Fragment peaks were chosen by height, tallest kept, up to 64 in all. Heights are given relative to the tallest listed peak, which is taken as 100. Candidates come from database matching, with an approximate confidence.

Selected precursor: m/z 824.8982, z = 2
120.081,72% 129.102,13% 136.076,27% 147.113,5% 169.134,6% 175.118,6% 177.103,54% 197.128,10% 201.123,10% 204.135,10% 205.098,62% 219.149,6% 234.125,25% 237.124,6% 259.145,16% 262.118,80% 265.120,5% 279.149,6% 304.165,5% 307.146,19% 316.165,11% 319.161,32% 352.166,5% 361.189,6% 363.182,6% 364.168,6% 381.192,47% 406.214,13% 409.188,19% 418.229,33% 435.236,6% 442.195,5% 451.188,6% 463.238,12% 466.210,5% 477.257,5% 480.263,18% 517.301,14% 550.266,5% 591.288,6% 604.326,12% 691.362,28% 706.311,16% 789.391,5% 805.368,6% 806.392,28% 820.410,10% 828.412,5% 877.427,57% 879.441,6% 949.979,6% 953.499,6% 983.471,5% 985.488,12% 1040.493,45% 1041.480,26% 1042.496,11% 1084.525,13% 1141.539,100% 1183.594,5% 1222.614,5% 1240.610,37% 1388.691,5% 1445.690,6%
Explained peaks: y1 +K at 147.113, y2 +D(cam) at 319.161, y3 +V at 418.229, y4 +V at 517.301, y5 +S at 604.326, y6 +S at 691.362, y7 +D at 806.392, y8 +A at 877.427, y9 +Y at 1040.493, y10 +T at 1141.539, y11 +V at 1240.610, b2 +GF at 205.098, b3 +G at 262.118, b4 +F at 409.188, y1-H2O at 129.102, b6-H2O at 591.288, a2 at 177.103, a3 at 234.125, a4 at 381.192, internal-VT at 201.123, internal-TY-CO at 237.124, internal-TY at 265.120, internal-GFV at 304.165, internal-FGF at 352.166, imm. F at 120.081, imm. Y at 136.076
Suggested sequence: GFGFVTYADSSVVD(cam)K
Reliability: leaning
Precursor neutral mass: 1647.782 Da

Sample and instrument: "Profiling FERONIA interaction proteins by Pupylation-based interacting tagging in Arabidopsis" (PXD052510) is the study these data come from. Species sampled: Arabidopsis thaliana. Digestion of the proteins employed trypsin. Instrument: Orbitrap Fusion Lumos, HCD.